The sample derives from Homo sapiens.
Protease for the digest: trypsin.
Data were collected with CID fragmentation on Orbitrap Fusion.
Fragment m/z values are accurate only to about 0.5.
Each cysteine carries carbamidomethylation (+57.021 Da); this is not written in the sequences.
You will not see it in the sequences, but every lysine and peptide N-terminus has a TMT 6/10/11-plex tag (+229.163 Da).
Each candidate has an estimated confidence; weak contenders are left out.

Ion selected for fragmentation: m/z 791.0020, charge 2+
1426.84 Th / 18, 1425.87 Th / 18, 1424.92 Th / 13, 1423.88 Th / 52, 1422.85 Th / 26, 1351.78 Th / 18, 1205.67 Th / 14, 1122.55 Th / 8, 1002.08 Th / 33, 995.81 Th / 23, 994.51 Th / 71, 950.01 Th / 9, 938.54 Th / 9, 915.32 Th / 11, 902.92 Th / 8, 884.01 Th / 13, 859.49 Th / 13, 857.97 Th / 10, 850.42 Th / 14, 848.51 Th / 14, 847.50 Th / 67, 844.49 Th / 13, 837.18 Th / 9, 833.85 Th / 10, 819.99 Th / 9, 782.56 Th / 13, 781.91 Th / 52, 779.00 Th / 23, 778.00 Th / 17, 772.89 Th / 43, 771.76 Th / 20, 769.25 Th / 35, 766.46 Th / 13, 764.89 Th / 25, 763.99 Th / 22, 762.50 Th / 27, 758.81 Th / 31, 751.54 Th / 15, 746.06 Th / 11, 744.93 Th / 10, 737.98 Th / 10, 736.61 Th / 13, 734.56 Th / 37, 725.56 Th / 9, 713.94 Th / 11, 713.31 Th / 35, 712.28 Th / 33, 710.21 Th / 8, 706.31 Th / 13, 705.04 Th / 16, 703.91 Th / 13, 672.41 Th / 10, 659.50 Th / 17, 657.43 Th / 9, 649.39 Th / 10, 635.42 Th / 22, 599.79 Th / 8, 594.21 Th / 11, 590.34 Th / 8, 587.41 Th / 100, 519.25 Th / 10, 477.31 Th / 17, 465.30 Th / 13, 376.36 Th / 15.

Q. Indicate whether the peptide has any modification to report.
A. The answer is no.

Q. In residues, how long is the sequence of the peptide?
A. A total of 8 residues.

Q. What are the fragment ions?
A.
- 376.36: y1
- 477.31: y2
- 587.41: b1
- 649.39: y4
- 734.56: b2
- 781.91: precursor-H2O++
- 847.50: y6
- 848.51: y6 iso1
- 994.51: y7
- 1205.67: b7

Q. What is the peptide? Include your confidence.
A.
#1 KFPTTATK, high, 95%